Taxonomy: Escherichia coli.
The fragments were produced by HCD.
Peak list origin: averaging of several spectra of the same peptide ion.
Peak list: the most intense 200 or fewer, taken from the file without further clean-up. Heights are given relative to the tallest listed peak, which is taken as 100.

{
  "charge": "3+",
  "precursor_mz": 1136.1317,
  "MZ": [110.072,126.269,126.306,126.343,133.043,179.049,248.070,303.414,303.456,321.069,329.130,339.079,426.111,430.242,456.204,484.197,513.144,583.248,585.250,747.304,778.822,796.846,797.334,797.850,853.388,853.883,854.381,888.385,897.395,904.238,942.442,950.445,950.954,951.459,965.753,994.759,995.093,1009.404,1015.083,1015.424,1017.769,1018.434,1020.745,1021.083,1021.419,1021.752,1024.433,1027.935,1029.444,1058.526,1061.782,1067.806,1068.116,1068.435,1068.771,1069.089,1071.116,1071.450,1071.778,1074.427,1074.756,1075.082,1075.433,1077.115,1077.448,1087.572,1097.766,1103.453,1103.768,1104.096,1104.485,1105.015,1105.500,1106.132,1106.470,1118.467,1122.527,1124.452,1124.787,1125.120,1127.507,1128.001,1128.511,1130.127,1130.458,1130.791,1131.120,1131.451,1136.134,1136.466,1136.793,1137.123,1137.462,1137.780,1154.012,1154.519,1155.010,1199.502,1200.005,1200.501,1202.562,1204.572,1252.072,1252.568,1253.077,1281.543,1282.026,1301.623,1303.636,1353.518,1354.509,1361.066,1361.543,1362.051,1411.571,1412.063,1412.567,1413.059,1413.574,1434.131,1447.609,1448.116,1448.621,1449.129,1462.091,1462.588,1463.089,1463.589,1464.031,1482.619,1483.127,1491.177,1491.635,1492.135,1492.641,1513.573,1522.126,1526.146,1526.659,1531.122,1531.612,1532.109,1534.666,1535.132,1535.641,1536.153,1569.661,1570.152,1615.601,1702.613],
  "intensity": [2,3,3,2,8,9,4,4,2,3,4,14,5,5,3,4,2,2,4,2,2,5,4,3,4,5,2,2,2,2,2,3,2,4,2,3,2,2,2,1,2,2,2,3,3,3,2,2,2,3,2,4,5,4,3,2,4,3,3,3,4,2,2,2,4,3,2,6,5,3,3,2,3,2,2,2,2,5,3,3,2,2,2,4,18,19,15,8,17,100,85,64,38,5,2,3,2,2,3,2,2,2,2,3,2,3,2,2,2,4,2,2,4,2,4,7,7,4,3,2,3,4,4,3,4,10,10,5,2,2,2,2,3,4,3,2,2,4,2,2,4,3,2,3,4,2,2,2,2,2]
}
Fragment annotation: 179.049 y1, 339.079 y2, 426.111 y3, 513.144 y4, 904.238 y7, 1353.518 y11, 1513.573 y12, 1199.502 y20^2, 1361.066 y22^2, 1411.571 y23^2, 1462.091 y24^2, 1020.745 y25^3, 484.197 b4, 585.250 b5, 1009.404 b8, 583.248 b9^2, 747.304 b12^2, 796.846 b13^2, 853.388 b14^2, 1154.012 b19^2, 1202.562 b20^2, 1252.072 b21^2, 1447.609 b24^2, 1491.177 b25^2, 1534.666 b26^2, 321.069 y2-H2O, 1522.126 y25-NH3^2, 329.130 b3-H2O, 888.385 b15-NH3^2, 1018.434 b17-H2O^2, 1482.619 b25-NH3^2, 1526.146 b26-NH3^2, 456.204 a4, 1130.127 parent-H2O^3, 1130.458 parent-NH3^3, 1136.134 parent^3, 248.070 SC[Carbamidomethyl] internal, 110.072 imm H, 133.043 imm C(cam), 853.883 b14^2 iso1, 854.381 b14^2 iso2, 1021.083 y25^3 iso1, 1021.419 y25^3 iso2, 1021.752 y25^3 iso3, 1130.791 parent-NH3^3 iso1, 1131.120 parent-NH3^3 iso2, 1131.451 parent-NH3^3 iso3, 1154.519 b19^2 iso1, 1155.010 b19^2 iso2, 1200.005 y20^2 iso1, 1200.501 y20^2 iso2, 1252.568 b21^2 iso1, 1253.077 b21^2 iso2, 1354.509 y11 iso1, 1412.063 y23^2 iso1, 1412.567 y23^2 iso2, 1413.059 y23^2 iso3, 1448.116 b24^2 iso1, 1448.621 b24^2 iso2, 1449.129 b24^2 iso3, 1462.588 y24^2 iso1, 1463.089 y24^2 iso2, 1463.589 y24^2 iso3, 1483.127 b25-NH3^2 iso1, 1526.659 b26-NH3^2 iso1
Sequence: VSC[Carbamidomethyl]HTTC[Carbamidomethyl]YRPAC[Carbamidomethyl]VISTC[Carbamidomethyl]PRPVC[Carbamidomethyl]C[Carbamidomethyl]ASSC[Carbamidomethyl]C[Carbamidomethyl] - 99%
Formula: C133H216N44O45S8
Share of listed intensity explained: 36%
Bonds covered: 18 of 27
Stretches of unproven order: V1-C3, C7-Y8, P10-C12, S15-T16, P18-R19, C22-A24